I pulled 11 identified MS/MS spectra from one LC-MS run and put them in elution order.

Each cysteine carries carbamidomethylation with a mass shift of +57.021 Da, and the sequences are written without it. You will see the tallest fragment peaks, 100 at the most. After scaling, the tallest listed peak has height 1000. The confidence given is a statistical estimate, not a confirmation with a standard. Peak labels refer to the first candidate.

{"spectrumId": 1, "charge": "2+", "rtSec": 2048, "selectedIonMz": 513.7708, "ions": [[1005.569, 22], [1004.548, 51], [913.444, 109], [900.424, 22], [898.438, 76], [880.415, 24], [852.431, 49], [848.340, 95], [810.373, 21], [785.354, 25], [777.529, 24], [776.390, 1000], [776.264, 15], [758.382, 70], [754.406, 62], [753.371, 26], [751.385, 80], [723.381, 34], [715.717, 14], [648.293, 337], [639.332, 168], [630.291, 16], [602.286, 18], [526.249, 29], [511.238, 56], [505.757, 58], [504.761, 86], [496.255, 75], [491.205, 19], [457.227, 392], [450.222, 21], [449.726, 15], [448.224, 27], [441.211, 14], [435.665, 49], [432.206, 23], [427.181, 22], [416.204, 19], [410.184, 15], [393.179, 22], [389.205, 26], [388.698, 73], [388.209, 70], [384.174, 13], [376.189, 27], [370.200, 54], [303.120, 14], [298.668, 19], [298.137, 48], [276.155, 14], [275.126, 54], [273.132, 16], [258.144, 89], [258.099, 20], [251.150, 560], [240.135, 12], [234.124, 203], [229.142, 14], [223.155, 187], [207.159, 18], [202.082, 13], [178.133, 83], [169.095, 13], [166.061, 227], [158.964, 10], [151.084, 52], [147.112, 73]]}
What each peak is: 147.112 [y1 +K], 276.155 [y2 +E], 427.181 [y3 +E[Cation:Na]], 526.249 [y4 +V], 639.332 [y5 +L], 776.390 [y6 +H], 388.698 [y6(2+)], 913.444 [y7 +H], 457.227 [y7(2+)], 251.150 [b2 +LH], 388.209 [b3 +H], 751.385 [b6 +LVE[Cation:Na]], 258.144 [y2-H2O], 758.382 [y6-H2O], 448.224 [y7-H2O(2+)], 370.200 [b3-H2O], 223.155 [a2], 504.761 [parent-H2O(2+)], 275.126 [int. HH]
Candidates:
1. LHHLVEEK with a sodium ion in place of a proton (+21.982 Da) (unlocalised) (high, 90%)

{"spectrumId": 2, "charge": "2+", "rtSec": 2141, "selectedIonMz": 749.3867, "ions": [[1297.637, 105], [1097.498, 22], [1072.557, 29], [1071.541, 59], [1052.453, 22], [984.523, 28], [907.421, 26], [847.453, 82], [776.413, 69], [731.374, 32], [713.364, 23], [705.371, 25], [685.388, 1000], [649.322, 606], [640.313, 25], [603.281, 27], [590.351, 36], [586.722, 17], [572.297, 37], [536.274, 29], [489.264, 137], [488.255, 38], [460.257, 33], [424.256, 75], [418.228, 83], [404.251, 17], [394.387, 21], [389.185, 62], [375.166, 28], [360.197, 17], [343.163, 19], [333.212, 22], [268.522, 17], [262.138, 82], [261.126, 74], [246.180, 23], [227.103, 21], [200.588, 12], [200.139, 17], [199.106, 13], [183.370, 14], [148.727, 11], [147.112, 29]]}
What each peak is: 147.112 [y1 +K], 246.180 [y2 +V], 333.212 [y3 +S], 404.251 [y4 +A], 590.351 [y6 +VS], 705.371 [y7 +D], 776.413 [y8 +A], 847.453 [y9 +A], 984.523 [y10 +H], 1071.541 [y11 +S], 536.274 [y11(2+)], 1297.637 [y13 +PE], 649.322 [y13(2+)], 713.364 [y14(2+) +K], 200.139 [b2 +AK], 907.421 [b9], 640.313 [y13-H2O(2+)]
Candidates:
1. AKPESHAADVSASVK picked at isotope +1 (high, 90%)

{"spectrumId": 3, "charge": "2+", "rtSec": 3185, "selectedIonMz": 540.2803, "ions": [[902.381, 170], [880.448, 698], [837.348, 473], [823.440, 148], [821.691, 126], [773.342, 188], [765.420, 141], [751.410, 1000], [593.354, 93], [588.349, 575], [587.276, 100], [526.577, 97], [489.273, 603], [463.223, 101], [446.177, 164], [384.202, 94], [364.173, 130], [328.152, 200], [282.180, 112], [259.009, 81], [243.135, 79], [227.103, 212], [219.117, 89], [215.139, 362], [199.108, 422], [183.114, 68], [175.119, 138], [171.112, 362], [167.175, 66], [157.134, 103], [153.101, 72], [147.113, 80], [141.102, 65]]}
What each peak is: 175.119 [y1 +R], 489.273 [y5], 588.349 [y6 +V], 751.410 [y7 +Y], 880.448 [y8 +E], 199.108 [b2 +TP], 328.152 [b3 +E], 171.112 [a2], 227.103 [int. PE]
Candidates:
1. TPEYVATAAR picked at isotope +1 (very high, 99%)

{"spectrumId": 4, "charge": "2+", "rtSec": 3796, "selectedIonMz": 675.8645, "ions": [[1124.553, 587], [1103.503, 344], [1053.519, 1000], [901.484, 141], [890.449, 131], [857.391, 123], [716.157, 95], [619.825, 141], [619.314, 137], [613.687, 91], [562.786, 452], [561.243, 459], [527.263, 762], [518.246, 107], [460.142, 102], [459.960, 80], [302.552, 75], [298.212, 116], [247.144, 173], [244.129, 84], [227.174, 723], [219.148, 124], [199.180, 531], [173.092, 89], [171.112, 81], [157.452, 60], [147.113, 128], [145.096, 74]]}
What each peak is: 147.113 [y1 +K], 857.391 [y8], 1053.519 [y10 +PV], 527.263 [y10(2+)], 1124.553 [y11 +A], 562.786 [y11(2+)], 619.314 [y12(2+) +L], 227.174 [b2 +IL], 298.212 [b3 +A], 901.484 [b9], 199.180 [a2], 171.112 [int. VA]
Candidates:
1. ILAPVAQGETTTK and a sodium ion in place of a proton (+21.982 Da), position not fixed by the fragments (high, 90%)

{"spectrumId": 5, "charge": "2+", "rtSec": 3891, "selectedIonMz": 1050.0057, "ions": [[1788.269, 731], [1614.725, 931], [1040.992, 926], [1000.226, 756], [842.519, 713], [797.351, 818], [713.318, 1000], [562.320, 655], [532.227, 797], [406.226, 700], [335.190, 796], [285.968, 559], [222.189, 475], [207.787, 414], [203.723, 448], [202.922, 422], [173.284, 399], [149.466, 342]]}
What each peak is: 335.190 [y3 +STK], 406.226 [y4 +A], 562.320 [y6 +GV], 532.227 [b5], 797.351 [b15(2+)], 1040.992 [parent-NH3(2+)]
Candidates:
1. EAHGHLYMNSGPEIGVASTK picked at isotope +1 (high, 85%)
2. other (very low, 15%)

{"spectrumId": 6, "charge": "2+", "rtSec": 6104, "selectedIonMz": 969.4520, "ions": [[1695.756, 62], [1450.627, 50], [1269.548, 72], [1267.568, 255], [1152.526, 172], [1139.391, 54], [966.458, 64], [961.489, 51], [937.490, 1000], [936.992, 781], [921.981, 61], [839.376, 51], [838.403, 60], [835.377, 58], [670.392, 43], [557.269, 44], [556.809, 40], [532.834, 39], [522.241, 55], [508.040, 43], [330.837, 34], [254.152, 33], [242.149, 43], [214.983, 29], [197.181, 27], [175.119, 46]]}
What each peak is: 175.119 [y1 +R], 838.403 [y7], 966.458 [y8 +Q], 1152.526 [y9 +W], 1267.568 [y10 +D], 1695.756 [y14], 242.149 [b2 +LQ], 557.269 [b5 +NSN], 839.376 [y14-H2O(2+)]
Candidates:
1. LQNSNIDWQMCATVTR picked at isotope +1 (high, 90%)

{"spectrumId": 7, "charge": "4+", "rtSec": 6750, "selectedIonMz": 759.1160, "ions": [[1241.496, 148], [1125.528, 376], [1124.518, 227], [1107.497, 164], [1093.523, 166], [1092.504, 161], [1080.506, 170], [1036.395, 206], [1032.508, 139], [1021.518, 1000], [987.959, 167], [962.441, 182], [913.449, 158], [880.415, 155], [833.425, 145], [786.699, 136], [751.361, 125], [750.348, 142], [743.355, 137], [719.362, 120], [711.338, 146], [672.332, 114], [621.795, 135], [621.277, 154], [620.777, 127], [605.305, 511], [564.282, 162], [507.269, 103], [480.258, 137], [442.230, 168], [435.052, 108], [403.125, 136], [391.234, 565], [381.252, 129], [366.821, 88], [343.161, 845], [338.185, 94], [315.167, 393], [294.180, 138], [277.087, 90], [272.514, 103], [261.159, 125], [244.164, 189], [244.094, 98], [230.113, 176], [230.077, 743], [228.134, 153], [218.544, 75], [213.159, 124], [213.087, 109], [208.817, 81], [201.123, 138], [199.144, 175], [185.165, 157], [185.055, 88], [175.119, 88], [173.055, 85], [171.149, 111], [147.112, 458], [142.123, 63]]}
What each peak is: 147.112 [y1 +K], 913.449 [y7], 338.185 [y8(3+) +V], 987.959 [y16(2+)], 173.055 [b2 +DG], 230.077 [b3 +G], 343.161 [b4 +L], 442.230 [b5 +V], 1124.518 [b21(2+)], 962.441 [b26(3+)], 315.167 [a4], 228.134 [int. GGL]
Candidates:
1. DGGLVITQGESPM[Oxidation]FHEGTFVELNHCLK picked at isotope +2 (high, 90%)

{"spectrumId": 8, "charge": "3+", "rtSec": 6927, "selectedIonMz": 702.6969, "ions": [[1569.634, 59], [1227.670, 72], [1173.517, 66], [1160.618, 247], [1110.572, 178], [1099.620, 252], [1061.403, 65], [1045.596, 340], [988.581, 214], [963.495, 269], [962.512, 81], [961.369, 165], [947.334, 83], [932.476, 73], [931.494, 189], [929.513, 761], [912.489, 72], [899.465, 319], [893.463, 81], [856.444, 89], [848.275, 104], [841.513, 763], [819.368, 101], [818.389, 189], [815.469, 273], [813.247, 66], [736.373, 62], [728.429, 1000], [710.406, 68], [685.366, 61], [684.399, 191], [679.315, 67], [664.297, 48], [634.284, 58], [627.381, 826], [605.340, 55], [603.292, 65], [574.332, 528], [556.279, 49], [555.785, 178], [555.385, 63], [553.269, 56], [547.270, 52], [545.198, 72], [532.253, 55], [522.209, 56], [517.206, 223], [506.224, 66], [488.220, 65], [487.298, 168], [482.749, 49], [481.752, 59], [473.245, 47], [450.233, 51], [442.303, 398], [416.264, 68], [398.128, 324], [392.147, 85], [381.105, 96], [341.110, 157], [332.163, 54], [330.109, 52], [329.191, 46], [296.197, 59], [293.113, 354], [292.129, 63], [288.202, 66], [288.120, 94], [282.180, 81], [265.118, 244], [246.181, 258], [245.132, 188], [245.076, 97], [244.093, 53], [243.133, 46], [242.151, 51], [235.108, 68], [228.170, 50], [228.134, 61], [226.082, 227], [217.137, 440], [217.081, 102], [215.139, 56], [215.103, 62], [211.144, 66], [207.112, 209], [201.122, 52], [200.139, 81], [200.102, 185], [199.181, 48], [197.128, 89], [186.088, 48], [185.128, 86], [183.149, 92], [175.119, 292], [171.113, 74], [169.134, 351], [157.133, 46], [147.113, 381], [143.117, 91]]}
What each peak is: 175.119 [y1 +R], 288.202 [y2 +I], 416.264 [y3 +Q], 487.298 [y4 +A], 574.332 [y5 +S], 815.469 [y7 +IQ], 929.513 [y8 +N], 1099.620 [y10 +GI], 1227.670 [y11 +Q], 245.132 [b2 +LM], 332.163 [b3 +S], 679.315 [b6 +EAF], 685.366 [y6-NH3], 912.489 [y8-NH3], 605.340 [y11-H2O(2+)], 217.137 [a2], 288.120 [int. SEA]
Candidates:
1. LMSEAFAQQGINIQSAQIR picked at isotope +1 (high, 90%)
2. LMSEAFAQ[Deamidated]QGINIQSAQIR (very low, 5%)

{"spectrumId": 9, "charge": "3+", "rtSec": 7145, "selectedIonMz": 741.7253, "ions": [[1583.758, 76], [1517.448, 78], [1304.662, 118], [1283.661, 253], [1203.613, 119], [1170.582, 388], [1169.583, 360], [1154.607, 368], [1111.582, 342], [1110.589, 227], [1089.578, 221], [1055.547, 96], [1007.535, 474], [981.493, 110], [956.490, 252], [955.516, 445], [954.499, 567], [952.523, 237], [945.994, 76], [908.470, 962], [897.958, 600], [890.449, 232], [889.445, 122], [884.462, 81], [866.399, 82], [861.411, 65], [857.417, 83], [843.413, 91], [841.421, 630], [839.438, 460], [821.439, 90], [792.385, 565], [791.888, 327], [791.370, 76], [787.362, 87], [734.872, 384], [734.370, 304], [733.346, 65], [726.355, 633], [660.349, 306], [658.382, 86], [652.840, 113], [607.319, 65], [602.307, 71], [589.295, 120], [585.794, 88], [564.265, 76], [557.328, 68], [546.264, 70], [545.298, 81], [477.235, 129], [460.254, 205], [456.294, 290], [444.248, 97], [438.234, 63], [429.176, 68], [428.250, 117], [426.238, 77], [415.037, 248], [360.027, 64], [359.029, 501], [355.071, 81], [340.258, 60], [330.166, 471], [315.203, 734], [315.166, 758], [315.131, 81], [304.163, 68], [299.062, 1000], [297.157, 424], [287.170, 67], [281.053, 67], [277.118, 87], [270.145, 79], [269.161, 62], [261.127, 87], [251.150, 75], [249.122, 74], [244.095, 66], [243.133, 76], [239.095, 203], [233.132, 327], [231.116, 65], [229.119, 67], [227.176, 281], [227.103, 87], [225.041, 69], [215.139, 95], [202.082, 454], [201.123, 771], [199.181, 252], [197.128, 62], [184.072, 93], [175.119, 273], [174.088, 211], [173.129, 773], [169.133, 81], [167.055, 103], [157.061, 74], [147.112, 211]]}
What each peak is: 175.119 [y1 +R], 304.163 [y2 +E], 460.254 [y4 +GV], 589.295 [y5 +E], 726.355 [y6 +H], 839.438 [y7 +I], 952.523 [y8 +L], 1089.578 [y9 +H], 545.298 [y9(2+)], 1203.613 [y10 +N], 602.307 [y10(2+)], 1304.662 [y11 +T], 652.840 [y11(2+)], 734.370 [y12(2+) +Y], 791.888 [y13(2+) +D], 841.421 [y14(2+) +V], 897.958 [y15(2+) +L], 954.499 [y16(2+) +L], 202.082 [b2 +NS], 315.166 [b3 +I], 428.250 [b4 +L], 889.445 [y15-NH3(2+)], 945.994 [y16-NH3(2+)], 184.072 [b2-H2O], 297.157 [b3-H2O], 174.088 [a2], 287.170 [a3], 1111.582 [parent(2+)], 340.258 [int. ILL], 734.872 [y12(2+) M+1], 792.385 [y13(2+) M+1]
Candidates:
1. NSILLVDYTNHLIHEGVER picked at isotope +1 (very high, 99%)

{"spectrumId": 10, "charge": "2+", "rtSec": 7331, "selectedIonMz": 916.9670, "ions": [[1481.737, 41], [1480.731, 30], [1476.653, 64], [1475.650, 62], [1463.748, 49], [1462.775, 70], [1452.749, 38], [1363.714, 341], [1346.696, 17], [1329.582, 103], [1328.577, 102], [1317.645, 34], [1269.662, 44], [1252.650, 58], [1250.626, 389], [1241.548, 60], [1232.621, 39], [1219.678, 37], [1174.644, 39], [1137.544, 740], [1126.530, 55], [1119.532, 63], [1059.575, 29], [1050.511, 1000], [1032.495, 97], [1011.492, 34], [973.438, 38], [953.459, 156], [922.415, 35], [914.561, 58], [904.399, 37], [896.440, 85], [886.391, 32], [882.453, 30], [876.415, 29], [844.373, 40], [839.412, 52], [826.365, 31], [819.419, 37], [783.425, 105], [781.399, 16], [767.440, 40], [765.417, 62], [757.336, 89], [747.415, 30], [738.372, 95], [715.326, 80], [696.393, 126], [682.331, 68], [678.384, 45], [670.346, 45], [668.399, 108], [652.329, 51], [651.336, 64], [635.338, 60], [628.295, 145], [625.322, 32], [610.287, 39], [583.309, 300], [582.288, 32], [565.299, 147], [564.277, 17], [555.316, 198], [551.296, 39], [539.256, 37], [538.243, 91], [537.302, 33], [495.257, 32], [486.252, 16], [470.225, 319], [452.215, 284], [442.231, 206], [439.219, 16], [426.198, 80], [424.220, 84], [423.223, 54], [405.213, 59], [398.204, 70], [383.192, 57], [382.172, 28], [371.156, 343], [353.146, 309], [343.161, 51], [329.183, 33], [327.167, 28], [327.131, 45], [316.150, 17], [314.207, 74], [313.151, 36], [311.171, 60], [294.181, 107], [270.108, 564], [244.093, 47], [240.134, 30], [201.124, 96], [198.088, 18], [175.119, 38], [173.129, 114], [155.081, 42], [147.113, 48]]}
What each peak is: 147.113 [y1 +K], 294.181 [y2 +F], 423.223 [y3 +E], 651.336 [y5 +LD], 738.372 [y6 +S], 839.412 [y7 +T], 896.440 [y8 +G], 953.459 [y9 +G], 1050.511 [y10 +P], 1137.544 [y11 +S], 1250.626 [y12 +L], 1363.714 [y13 +L], 1462.775 [y14 +V], 155.081 [b2 +PG], 270.108 [b3 +D], 371.156 [b4 +T], 470.225 [b5 +V], 583.309 [b6 +L], 696.393 [b7 +L], 783.425 [b8 +S], 405.213 [y3-H2O], 1032.495 [y10-H2O], 1119.532 [y11-H2O], 1232.621 [y12-H2O], 1346.696 [y13-NH3], 353.146 [b4-H2O], 452.215 [b5-H2O], 565.299 [b6-H2O], 678.384 [b7-H2O], 765.417 [b8-H2O], 343.161 [a4], 442.231 [a5], 555.316 [a6], 668.399 [a7], 173.129 [int. TV-CO], 201.124 [int. TV], 313.151 [int. PGGT], 314.207 [int. TVL], 316.150 [int. DTV]
Candidates:
1. PGDTVLLSPGGTSLDEFK (very high, 99%)

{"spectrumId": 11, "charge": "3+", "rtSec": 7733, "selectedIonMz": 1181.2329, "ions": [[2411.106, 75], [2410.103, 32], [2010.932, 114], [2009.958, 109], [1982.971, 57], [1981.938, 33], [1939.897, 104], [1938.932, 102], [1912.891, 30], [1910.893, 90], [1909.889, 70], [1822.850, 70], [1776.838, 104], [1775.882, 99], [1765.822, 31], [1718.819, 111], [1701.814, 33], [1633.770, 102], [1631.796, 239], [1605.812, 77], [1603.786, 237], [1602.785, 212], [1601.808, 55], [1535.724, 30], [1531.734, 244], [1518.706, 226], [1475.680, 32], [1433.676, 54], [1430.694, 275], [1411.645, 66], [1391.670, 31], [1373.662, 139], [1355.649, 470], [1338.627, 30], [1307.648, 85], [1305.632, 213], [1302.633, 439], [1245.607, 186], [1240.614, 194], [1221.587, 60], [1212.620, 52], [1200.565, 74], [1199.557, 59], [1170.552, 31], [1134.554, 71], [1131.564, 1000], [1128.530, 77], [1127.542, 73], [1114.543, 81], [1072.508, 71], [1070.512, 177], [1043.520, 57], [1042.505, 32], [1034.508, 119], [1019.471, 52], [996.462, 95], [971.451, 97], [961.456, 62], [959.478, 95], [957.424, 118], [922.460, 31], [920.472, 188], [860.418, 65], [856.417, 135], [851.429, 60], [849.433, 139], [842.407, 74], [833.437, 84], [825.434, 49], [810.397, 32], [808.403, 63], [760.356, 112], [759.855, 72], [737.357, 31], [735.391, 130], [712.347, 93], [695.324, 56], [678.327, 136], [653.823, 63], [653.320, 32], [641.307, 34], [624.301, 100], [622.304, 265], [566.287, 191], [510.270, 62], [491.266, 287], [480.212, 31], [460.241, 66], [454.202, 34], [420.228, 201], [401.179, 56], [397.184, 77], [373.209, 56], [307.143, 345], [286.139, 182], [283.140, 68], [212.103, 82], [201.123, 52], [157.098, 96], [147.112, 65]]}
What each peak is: 147.112 [y1 +K], 307.143 [y2 +C], 420.228 [y3 +L], 491.266 [y4 +A], 622.304 [y5 +M], 735.391 [y6 +L], 849.433 [y7 +N], 920.472 [y8 +A], 1034.508 [y9 +N], 1131.564 [y10 +P], 566.287 [y10(2+)], 1245.607 [y11 +N], 1302.633 [y12 +G], 1373.662 [y13 +A], 1430.694 [y14 +G], 1531.734 [y15 +T], 1602.785 [y16 +A], 1765.822 [y17 +Y], 1822.850 [y18 +G], 1909.889 [y19 +S], 157.098 [b2 +GV], 286.139 [b3 +E], 842.407 [b8], 957.424 [b9 +D], 1070.512 [b10 +L], 1127.542 [b11 +G], 1240.614 [b12 +L], 1355.649 [b13 +D], 678.327 [b13(2+)], 1518.706 [b14 +Y], 759.855 [b14(2+)], 1631.796 [b15 +L], 1718.819 [b16 +S], 1938.932 [b18 +GY], 2009.958 [b19 +A], 2410.103 [b24], 1114.543 [y10-NH3], 1338.627 [b13-NH3], 1701.814 [b16-NH3], 961.456 [b18-NH3(2+)], 996.462 [b19-H2O(2+)], 1212.620 [a12], 1603.786 [a15], 1981.938 [a19], 201.123 [int. LS], 212.103 [int. NP], 283.140 [int. PNA], 397.184 [int. NPNA], 401.179 [int. ERD], 510.270 [int. PNANL], 641.307 [int. PNANLM], 760.356 [b14(2+) M+1], 1910.893 [y19 M+1], 2411.106 [b24 M+1]
Candidates:
1. GVEVDGERDLGLDYLSGYATGAGNPNANLMALCK picked at isotope +1 (very high, 99%)

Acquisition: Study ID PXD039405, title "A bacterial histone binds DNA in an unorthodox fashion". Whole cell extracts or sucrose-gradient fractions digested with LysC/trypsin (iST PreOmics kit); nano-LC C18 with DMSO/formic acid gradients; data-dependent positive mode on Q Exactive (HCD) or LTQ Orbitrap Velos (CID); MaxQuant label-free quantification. Sample conditions: organism: Bdellovibrio bacteriovorus; material: cells; extract: whole cell extract; method: Q Exactive, HCD, 120 min gradient. enzyme=trypsin. Fragmentation: HCD.